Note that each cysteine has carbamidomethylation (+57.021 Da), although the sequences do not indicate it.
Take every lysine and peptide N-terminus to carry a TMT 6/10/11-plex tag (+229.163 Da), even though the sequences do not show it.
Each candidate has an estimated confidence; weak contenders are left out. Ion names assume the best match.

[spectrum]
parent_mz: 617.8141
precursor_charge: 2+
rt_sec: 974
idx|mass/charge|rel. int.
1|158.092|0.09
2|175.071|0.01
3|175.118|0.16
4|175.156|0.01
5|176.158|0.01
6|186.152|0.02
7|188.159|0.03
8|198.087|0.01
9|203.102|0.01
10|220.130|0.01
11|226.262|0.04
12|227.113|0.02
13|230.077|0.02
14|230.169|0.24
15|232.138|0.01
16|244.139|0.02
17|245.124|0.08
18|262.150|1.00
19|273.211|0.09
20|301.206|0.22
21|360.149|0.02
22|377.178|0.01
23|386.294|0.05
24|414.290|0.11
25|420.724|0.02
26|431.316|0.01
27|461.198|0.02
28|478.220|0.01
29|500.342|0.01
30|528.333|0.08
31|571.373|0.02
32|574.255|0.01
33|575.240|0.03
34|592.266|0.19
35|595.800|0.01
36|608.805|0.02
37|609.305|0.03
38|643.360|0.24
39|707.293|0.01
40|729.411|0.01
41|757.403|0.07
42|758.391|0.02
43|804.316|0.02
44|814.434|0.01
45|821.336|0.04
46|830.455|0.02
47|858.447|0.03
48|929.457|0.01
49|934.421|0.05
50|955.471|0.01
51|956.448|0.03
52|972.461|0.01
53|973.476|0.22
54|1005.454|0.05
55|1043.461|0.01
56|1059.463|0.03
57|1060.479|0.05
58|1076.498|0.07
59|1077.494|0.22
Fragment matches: 175.118 y1, 262.150 y2, 377.178 y3, 478.220 y4, 592.266 y5, 707.293 y6, 821.336 y7, 934.421 y8, 301.206 b1, 414.290 b2, 528.333 b3, 643.360 b4, 757.403 b5, 858.447 b6, 973.476 b7, 158.092 y1-NH3, 244.139 y2-H2O, 245.124 y2-NH3, 360.149 y3-NH3, 461.198 y4-NH3, 574.255 y5-H2O, 575.240 y5-NH3, 804.316 y7-NH3, 955.471 b7-H2O, 956.448 b7-NH3, 273.211 a1, 386.294 a2, 500.342 a3, 729.411 a5, 830.455 a6, 608.805 p-H2O^2, 609.305 p-NH3^2, 230.077 ND internal, 230.169 cleaved tag
Leading candidate: AINDNTN(deam)SR (very high, 99%)
Modifications: deamidation on N7 | Chemical formula: C46[13C]4H84N15[15N]O20 | Precursor mass error: -1.3 ppm | Explained intensity: 81% | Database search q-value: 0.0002 | Taxon: Homo sapiens | Order taken from the database: none

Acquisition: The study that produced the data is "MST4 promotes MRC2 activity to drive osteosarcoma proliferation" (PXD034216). Sample from Homo sapiens. Cell pellets lysed in SDT buffer, FASP trypsin digestion, TMT 6-plex labelling, high-pH reverse-phase fractionation, nanoLC C18 separation, Orbitrap data-dependent top10 HCD acquisition in positive mode. Proteolysis was carried out with trypsin. MS2 spectra: HCD, acquired on Orbitrap Fusion.